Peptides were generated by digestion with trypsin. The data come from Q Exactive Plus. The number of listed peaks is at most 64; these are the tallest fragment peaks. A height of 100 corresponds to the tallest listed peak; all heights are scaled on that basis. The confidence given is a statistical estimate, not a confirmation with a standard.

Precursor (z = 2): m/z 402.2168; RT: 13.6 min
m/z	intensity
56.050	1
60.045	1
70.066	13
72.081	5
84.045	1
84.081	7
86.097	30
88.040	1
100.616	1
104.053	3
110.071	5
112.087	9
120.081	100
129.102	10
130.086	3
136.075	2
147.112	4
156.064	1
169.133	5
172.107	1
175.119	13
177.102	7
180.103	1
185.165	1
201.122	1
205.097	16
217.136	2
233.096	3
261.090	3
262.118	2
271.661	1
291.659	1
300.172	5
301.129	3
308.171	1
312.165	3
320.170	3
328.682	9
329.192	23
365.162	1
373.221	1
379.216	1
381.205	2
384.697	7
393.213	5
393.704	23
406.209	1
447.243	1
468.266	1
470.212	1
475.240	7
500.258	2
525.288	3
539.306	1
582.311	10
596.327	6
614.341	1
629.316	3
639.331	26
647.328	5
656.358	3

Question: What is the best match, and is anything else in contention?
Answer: FGGGRPGR
Confidence in the match: good, 95%

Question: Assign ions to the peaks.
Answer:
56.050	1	unassigned
60.045	1	unassigned
70.066	13	Imm-P
72.081	5	unassigned
84.045	1	unassigned
84.081	7	unassigned
86.097	30	unassigned
88.040	1	unassigned
100.616	1	unassigned
104.053	3	unassigned
110.071	5	unassigned
112.087	9	Imm-R-NH3
120.081	100	Imm-F
129.102	10	unassigned
130.086	3	unassigned
136.075	2	unassigned
147.112	4	unassigned
156.064	1	unassigned
169.133	5	unassigned
172.107	1	unassigned
175.119	13	y1
177.102	7	a2
180.103	1	unassigned
185.165	1	unassigned
201.122	1	unassigned
205.097	16	b2
217.136	2	unassigned
233.096	3	unassigned
261.090	3	unassigned
262.118	2	b3
271.661	1	y5++
291.659	1	y6-NH3++
300.172	5	y6++
301.129	3	b4-H2O
308.171	1	unassigned
312.165	3	y3-NH3
320.170	3	y7-NH3++
328.682	9	y7++
329.192	23	y3
365.162	1	unassigned
373.221	1	unassigned
379.216	1	unassigned
381.205	2	unassigned
384.697	7	unassigned
393.213	5	precursor-H2O++
393.704	23	precursor-NH3++
406.209	1	unassigned
447.243	1	a5
468.266	1	y4-NH3
470.212	1	unassigned
475.240	7	b5
500.258	2	unassigned
525.288	3	y5-NH3
539.306	1	unassigned
582.311	10	y6-NH3
596.327	6	unassigned
614.341	1	unassigned
629.316	3	b7
639.331	26	y7-NH3
647.328	5	unassigned
656.358	3	y7

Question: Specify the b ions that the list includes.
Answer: b2, b3, b5 and b7.

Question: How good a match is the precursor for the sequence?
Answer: Using the theoretical m/z of 402.2172, one obtains an error of -1.0 ppm.

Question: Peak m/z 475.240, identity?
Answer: That peak, m/z 475.240, is b5: the first 5 residues (FGGGR), charge 1+.

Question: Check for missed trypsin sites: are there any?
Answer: No missed cleavages.